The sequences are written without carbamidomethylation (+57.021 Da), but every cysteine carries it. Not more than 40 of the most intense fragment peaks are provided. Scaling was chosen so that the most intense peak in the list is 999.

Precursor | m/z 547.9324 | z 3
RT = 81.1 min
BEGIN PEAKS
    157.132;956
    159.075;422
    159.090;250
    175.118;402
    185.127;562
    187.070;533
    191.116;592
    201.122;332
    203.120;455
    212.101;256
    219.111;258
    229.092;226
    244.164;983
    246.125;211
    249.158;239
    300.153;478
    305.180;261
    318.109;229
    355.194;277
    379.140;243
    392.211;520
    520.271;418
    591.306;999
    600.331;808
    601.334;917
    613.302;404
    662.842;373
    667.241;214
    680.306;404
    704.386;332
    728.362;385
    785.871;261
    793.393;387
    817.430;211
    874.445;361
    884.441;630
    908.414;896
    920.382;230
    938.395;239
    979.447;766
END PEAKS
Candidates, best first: no reliable match

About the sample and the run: Enzymatic digestion was performed using trypsin. Fragmentation was carried out by HCD, with Q Exactive as the instrument.